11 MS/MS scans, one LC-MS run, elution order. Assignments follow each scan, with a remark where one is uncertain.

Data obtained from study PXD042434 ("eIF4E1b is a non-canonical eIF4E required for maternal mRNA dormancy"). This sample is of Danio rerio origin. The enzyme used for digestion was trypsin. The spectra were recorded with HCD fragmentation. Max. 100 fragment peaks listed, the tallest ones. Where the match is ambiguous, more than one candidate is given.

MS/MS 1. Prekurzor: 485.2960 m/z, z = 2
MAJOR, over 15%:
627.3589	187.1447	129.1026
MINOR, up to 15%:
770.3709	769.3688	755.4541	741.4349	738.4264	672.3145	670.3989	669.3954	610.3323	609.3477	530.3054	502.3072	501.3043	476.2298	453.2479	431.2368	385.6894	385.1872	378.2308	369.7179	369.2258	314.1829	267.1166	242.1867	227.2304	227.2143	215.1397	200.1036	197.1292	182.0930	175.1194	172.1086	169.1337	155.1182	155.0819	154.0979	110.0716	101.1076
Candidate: TLKPVGQAR
Conf.: fairly confident
Alternative assignments: none found
Calculated mass: 968.5767 Da
Mass error: +0.8 ppm
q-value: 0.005
Residues whose order the peaks leave open: T1-L2, G6-A8
Labelled peaks:
| m/z | ion |
|---|---|
| 101.1076 | immonium K |
| 172.1086 | internal-QA-CO |
| 175.1194 | y1 |
| 187.1447 | a2 |
| 197.1292 | b2-H2O |
| 200.1036 | internal-QA |
| 215.1397 | b2 |
| 242.1867 | internal-LK |
| 314.1829 | y6(2+) |
| 369.7179 | y7-NH3(2+) |
| 378.2308 | y7(2+) |
| 431.2368 | y4 |
| 453.2479 | internal-PVGQA |
| 530.3054 | y5 |
| 610.3323 | y6-NH3 |
| 627.3589 | y6 |
| 738.4264 | y7-NH3 |
| 755.4541 | y7 |

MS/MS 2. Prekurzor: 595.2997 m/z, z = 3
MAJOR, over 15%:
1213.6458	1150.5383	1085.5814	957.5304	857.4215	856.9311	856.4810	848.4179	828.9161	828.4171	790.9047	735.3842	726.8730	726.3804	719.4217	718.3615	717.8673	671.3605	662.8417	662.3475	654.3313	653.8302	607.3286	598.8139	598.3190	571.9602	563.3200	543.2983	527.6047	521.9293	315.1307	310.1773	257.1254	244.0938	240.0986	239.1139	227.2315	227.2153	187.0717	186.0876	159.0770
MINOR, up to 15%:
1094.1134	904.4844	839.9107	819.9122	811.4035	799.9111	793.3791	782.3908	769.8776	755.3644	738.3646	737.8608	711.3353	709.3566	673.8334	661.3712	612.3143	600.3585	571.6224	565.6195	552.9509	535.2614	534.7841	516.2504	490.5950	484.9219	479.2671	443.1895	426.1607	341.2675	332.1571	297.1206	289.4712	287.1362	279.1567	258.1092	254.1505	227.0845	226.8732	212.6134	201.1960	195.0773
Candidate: unknown

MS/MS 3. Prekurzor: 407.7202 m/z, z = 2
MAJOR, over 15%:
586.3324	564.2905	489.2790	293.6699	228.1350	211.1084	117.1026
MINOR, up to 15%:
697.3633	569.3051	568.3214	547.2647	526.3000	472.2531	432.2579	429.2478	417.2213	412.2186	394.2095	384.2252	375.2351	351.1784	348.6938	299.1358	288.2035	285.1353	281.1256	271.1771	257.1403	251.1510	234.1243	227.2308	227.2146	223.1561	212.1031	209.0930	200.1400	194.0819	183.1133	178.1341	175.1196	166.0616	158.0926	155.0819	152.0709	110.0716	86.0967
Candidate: LHFGNAR
Conf.: leaning
Alternative assignments: none found
Labelled peaks:
| m/z | ion |
|---|---|
| 86.0967 | immonium L/I |
| 110.0716 | immonium H |
| 158.0926 | y1-NH3 |
| 175.1196 | y1 |
| 223.1561 | a2 |
| 251.1510 | b2 |
| 351.1784 | y6(2+) |
| 417.2213 | y4 |
| 547.2647 | y5-NH3 |
| 564.2905 | y5 |

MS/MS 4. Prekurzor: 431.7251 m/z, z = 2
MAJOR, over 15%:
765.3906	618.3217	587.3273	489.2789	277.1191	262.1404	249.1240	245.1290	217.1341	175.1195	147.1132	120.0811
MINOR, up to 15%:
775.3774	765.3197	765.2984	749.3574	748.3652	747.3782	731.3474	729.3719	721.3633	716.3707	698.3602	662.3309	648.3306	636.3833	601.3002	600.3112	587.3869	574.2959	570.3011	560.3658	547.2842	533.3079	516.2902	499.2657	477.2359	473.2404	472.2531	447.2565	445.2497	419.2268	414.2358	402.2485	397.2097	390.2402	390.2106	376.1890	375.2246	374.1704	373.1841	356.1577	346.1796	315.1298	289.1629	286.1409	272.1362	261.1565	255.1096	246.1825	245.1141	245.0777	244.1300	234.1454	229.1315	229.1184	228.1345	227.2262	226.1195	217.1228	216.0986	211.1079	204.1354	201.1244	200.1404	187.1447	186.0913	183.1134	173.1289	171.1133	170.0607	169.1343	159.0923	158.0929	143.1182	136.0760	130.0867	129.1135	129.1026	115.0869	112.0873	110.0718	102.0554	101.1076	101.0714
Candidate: unassigned

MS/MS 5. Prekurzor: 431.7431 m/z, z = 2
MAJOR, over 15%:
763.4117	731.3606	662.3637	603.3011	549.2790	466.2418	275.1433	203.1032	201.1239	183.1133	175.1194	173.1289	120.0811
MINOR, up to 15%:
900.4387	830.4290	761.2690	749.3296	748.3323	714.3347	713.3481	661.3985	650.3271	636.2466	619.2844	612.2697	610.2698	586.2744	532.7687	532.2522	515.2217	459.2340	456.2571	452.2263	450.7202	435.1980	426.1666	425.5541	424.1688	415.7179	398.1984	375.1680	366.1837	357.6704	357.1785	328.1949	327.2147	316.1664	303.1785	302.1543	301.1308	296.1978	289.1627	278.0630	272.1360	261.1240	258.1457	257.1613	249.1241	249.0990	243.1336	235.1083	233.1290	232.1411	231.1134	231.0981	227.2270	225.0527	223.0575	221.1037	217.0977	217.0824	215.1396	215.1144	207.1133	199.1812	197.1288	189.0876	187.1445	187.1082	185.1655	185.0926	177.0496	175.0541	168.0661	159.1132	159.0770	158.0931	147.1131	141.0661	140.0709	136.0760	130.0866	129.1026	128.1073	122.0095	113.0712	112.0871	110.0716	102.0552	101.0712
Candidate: VTIPYNR
Conf.: confident
Alternative assignments: none found
Calculated mass: 861.4709 Da
Mass error: +0.9 ppm
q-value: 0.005
Residues whose order the peaks leave open: none
Labelled peaks:
| m/z | ion |
|---|---|
| 112.0871 | immonium R-NH3 |
| 136.0760 | immonium Y |
| 158.0931 | y1-NH3 |
| 173.1289 | a2 |
| 175.1194 | y1 |
| 183.1133 | b2-H2O |
| 201.1239 | b2 |
| 272.1360 | y2-NH3 |
| 275.1433 | y4(2+) |
| 289.1627 | y2 |
| 296.1978 | b3-H2O |
| 375.1680 | internal-PYN |
| 435.1980 | y3-NH3 |
| 452.2263 | y3 |
| 532.2522 | y4-NH3 |
| 549.2790 | y4 |
| 662.3637 | y5 |
| 763.4117 | y6 |
Probably mixed in: TEFSVQHYAGR, charge 3, m/z 432.21; its peaks: b2 231.0981, y2 232.1411, y3 303.1785, y4 466.2418, y5 603.3011, y6 731.3606, y7 830.4290

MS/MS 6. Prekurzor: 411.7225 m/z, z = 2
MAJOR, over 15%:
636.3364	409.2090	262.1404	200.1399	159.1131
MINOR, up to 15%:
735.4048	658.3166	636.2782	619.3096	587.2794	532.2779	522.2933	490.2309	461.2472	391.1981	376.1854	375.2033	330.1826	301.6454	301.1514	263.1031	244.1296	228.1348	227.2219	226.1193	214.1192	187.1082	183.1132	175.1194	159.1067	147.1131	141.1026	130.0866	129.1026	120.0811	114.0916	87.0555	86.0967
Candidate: QVVSFDK
Conf.: doubtful
Alternative assignments: KDIFGDK [doubtful]
Labelled peaks under the best match:
| m/z | ion |
|---|---|
| 120.0811 | immonium F |
| 129.1026 | y1-H2O |
| 130.0866 | y1-NH3 |
| 147.1131 | y1 |
| 200.1399 | a2 |
| 228.1348 | b2 |
| 244.1296 | y2-H2O |
| 262.1404 | y2 |
| 391.1981 | y3-H2O |
| 409.2090 | y3 |
| 658.3166 | b6-H2O |

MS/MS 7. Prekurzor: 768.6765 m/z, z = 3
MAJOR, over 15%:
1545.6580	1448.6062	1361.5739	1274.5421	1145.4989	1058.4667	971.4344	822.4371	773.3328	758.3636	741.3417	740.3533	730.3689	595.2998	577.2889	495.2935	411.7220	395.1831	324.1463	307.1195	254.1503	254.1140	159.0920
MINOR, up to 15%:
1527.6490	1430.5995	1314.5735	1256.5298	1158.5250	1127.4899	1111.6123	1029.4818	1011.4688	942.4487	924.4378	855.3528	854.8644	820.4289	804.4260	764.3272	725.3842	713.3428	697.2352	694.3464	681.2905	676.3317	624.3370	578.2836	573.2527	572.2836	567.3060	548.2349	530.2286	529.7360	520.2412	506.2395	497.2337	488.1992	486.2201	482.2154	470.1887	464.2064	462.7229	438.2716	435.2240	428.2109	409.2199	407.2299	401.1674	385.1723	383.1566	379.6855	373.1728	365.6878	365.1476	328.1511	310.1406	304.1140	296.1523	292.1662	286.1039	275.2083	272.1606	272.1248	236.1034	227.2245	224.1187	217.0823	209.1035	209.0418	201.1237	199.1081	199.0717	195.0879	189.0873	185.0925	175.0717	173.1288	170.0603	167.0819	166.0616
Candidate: unknown

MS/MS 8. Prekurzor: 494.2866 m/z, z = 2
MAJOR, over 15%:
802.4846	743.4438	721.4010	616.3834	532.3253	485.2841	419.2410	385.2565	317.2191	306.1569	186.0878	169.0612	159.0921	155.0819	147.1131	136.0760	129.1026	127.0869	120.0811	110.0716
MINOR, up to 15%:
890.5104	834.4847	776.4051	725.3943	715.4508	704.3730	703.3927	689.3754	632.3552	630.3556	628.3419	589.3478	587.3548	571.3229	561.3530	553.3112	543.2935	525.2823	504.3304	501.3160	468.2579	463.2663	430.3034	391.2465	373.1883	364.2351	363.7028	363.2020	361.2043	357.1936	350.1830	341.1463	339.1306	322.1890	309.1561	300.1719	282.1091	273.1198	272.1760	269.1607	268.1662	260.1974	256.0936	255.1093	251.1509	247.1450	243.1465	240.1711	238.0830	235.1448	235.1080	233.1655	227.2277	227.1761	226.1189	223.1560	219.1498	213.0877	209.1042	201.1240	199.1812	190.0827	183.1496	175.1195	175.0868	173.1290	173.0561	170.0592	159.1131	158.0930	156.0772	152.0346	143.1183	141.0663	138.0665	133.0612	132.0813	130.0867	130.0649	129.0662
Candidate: GQSVWLGIK
Conf.: confident
Alternative assignments: none found
Calculated mass: 986.5549 Da
Mass error: +3.8 ppm
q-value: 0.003
Residues whose order the peaks leave open: G1-Q2
Labelled peaks:
| m/z | ion |
|---|---|
| 129.1026 | y1-H2O |
| 130.0867 | y1-NH3 |
| 147.1131 | y1 |
| 158.0930 | a2 |
| 159.0921 | immonium W |
| 169.0612 | b2-NH3 |
| 186.0878 | b2 |
| 255.1093 | b3-H2O |
| 256.0936 | b3-NH3 |
| 260.1974 | y2 |
| 273.1198 | b3 |
| 317.2191 | y3 |
| 357.1936 | internal-WLG |
| 373.1883 | internal-SVW |
| 430.3034 | y4 |
| 485.2841 | prec-H2O(2+) |
| 616.3834 | y5 |
| 715.4508 | y6 |
| 802.4846 | y7 |

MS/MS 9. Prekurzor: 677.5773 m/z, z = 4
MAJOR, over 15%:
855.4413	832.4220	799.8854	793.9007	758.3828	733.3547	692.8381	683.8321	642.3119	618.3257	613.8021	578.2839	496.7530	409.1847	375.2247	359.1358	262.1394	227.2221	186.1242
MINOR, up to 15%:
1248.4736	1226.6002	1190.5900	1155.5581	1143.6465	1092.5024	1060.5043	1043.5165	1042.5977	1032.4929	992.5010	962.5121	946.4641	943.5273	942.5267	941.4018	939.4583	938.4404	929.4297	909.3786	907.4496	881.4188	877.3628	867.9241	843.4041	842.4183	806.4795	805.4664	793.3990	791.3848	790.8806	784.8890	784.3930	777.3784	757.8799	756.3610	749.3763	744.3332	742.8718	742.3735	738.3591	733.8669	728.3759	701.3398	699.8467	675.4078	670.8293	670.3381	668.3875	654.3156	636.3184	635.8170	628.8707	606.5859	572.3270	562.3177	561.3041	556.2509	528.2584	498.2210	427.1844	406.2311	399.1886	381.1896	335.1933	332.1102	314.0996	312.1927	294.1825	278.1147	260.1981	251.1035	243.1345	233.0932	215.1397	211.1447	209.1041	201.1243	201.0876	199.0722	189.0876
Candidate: no confident match

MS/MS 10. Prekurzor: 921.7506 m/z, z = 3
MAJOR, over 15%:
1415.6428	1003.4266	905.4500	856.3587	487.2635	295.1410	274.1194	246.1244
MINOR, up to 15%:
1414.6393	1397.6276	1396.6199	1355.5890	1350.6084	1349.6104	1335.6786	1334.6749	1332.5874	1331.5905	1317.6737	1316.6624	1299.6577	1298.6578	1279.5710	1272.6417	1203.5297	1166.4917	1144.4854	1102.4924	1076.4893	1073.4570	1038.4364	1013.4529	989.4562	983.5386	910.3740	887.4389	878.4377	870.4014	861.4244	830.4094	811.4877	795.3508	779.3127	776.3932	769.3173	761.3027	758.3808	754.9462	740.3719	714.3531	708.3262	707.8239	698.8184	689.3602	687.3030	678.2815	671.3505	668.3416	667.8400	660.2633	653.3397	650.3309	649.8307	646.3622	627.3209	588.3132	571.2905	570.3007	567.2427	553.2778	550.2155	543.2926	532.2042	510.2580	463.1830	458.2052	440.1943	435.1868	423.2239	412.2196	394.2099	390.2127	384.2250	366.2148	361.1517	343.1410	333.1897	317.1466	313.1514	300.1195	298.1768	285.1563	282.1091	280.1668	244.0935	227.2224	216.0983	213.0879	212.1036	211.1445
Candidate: unassigned

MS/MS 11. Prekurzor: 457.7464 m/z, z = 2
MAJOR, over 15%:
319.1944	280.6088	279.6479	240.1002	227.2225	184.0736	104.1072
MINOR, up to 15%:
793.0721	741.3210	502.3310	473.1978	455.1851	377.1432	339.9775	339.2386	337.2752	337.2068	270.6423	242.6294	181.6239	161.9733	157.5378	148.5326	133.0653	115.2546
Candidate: no confident match